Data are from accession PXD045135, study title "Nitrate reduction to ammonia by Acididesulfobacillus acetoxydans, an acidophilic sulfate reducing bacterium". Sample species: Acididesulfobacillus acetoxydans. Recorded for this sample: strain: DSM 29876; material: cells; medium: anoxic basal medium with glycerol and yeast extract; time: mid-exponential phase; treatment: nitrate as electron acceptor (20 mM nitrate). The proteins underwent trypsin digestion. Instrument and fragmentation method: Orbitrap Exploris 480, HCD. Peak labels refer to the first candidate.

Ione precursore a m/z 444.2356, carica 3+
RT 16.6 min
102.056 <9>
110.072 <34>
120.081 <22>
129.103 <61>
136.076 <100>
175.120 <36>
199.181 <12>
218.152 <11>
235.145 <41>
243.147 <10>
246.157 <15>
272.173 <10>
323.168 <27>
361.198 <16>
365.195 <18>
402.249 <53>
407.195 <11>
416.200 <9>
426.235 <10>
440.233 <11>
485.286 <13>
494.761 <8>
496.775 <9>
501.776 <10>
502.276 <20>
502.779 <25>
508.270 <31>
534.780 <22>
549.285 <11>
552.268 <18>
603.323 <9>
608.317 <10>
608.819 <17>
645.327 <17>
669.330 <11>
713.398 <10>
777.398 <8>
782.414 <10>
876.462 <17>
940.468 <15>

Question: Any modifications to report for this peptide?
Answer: Yes, the peptide carries oxidation on M7.

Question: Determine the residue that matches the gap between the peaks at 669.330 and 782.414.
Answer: The distance between the peaks is 113.084, which fits the residue mass of leucine or isoleucine (L/I), 113.084.

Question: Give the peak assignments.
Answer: y1 +R (175.120), y2 +A (246.157), y4 +GV (402.249), y5 +M(ox) (549.285), y7 +DL (777.398), y8 +Y (940.468), y9²⁺ +K (534.780), b5 (669.330), b6 +L (782.414), y5-CH4SO (485.286), y7-CH4SO (713.398), y8-CH4SO (876.462), a2 (235.145), KYD internal (407.195), imm. Y (136.076)

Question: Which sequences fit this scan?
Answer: YVKYDLM(ox)GVAR (99%)

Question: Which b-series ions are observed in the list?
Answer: b5 and b6.

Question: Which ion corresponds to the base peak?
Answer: Assignment for m/z 136.076: imm. Y, i.e. the immonium ion of tyrosine.

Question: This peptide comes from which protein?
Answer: Adenylyl-sulfate reductase (DEACI_0465, A0A8S0XAH9), residues 81 to 91.

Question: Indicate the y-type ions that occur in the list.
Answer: y1, y2, y4, y5, y7, y8 and y9.